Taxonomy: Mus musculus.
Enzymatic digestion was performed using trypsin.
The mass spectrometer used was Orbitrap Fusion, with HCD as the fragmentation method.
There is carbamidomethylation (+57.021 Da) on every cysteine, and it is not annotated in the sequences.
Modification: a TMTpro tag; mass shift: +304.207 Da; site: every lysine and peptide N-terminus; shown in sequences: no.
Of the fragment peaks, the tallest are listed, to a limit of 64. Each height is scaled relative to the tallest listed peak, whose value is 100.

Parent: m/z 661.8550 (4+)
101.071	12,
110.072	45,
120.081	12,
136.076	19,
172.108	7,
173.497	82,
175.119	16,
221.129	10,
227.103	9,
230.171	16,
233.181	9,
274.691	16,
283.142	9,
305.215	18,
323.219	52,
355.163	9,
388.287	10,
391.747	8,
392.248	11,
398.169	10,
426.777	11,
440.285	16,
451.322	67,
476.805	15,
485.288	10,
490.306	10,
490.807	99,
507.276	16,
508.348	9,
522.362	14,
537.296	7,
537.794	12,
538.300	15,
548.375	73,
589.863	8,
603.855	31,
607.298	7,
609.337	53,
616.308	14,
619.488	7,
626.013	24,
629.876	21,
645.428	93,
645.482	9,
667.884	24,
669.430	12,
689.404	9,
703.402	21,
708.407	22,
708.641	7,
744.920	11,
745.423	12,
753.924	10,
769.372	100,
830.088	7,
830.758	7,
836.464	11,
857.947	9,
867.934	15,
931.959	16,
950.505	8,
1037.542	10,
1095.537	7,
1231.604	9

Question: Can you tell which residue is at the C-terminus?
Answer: Arginine, symbol R.

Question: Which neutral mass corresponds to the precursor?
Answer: Neutral mass: 2643.391 Da; formula: (m/z − 1.00728) × 4.

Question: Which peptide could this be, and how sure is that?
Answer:
#1 DKQPEQATTSNQVASLYR | high, 90%

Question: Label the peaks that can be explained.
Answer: 101.071 Q immonium | 136.076 Y immonium | 175.119 y1 | 305.215 cleaved tag | 355.163 int(QPE) | 392.248 a1 | 426.777 b2 2+ | 490.807 b3 2+ | 538.300 y4 | 603.855 b5 2+ | 609.337 y5 | 667.884 b6 2+ | 703.402 b7 2+ | 708.407 y6 | 744.920 b8-H2O 2+ | 745.423 b8-H2O 2+ 13C | 753.924 b8 2+ | 836.464 y7 | 950.505 y8 | 1037.542 y9

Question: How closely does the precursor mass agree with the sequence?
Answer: Taking 661.8601 as the calculated m/z, the error equals -7.7 ppm.

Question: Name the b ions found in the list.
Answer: b2, b3, b5, b6, b7 and b8.